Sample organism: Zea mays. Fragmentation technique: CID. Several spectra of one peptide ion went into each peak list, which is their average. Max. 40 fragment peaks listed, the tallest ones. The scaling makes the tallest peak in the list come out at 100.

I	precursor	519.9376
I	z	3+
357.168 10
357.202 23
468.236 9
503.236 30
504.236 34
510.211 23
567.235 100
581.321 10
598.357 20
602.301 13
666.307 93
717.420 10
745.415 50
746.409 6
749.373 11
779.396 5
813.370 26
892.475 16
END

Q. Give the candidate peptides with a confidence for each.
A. LKDLQFFVGESM[+15.9949]K
Match confidence: near certain
Competing matches: nothing close

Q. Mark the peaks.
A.
* 567.235 = y5
* 666.307 = y6
* 745.415 = b6
* 504.236 = internal DLQF
* 503.236 = y5-CH4SO
* 813.370 = y7
* 510.211 = y4
* 357.202 = b3
* 598.357 = b5
* 892.475 = b7
* 602.301 = y6-CH4SO
* 749.373 = y7-CH4SO
* 581.321 = b5-NH3
* 717.420 = a6
* 357.168 = internal DLQ
* 746.409 = b6 isotope
* 779.396 = p++

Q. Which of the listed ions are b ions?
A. b3, b5, b6 and b7.